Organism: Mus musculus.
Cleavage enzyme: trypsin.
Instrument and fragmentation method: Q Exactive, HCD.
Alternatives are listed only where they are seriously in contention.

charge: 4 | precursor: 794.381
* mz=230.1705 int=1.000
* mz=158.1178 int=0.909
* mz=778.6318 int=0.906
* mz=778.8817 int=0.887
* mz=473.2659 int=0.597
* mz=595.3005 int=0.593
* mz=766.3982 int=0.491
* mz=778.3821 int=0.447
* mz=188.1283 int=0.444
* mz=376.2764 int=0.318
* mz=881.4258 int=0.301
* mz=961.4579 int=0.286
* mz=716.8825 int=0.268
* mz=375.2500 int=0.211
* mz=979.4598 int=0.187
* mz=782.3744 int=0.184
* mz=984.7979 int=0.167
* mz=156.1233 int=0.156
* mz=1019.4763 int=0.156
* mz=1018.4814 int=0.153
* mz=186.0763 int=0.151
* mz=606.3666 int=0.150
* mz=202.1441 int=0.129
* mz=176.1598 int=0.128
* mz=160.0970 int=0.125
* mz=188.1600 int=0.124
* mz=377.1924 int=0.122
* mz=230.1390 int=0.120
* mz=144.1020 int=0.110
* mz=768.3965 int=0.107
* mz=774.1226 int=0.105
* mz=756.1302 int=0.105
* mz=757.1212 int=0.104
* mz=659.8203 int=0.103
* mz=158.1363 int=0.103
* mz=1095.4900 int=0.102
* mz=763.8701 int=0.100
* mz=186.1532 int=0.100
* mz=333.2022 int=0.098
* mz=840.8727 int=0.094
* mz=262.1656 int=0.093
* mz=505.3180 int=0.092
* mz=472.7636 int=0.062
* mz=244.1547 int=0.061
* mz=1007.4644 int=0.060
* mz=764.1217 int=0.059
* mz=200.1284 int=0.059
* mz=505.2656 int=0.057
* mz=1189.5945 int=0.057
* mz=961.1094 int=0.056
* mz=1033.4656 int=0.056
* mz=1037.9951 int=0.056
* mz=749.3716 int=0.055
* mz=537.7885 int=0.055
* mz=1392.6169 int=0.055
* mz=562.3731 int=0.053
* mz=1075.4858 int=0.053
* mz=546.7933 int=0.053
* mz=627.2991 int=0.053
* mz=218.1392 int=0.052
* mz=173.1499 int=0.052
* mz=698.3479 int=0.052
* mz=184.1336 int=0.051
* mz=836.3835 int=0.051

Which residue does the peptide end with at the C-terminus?
That is lysine (K).

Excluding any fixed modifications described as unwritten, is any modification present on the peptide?
Yes, specifically a TMT 6/10/11-plex tag on the N-terminus, oxidation on M1, carbamidomethylation on C2, a TMT 6/10/11-plex tag on K3, carbamidomethylation on C8, a TMT 6/10/11-plex tag on K12, carbamidomethylation on C15 and a TMT 6/10/11-plex tag on K18.

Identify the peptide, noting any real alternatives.
1. [+229.1629]-M[+15.9949]C[+57.0215]K[+229.1629]DEDEC[+57.0215]AEGK[+229.1629]HDC[+57.0215]TEK[+229.1629] (confidence 99%)

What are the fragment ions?
230.1705 (tag ion), 778.6318 (parent-CH4SO 4+ 13C), 778.8817 (parent-CH4SO 4+ 13C2), 766.3982 (y_4), 778.3821 (parent-CH4SO 4+), 376.2764 (y_1), 881.4258 (y_5), 961.4579 (y_12 2+), 716.8825 (y_8 2+), 1019.4763 (y_6 13C), 1018.4814 (y_6), 606.3666 (y_3), 505.3180 (y_2), 244.1547 (y_2-H2O 2+), 505.2656 (b_4 2+), 1189.5945 (b_6-CH4SO), 749.3716 (y_4-NH3), 627.2991 (b_6 2+)

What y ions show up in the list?
y1, y2, y3, y4, y5, y6, y8 and y12.

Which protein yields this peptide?
Fibrillin-1 (Fbn1, Q61554), residues 2246 to 2263.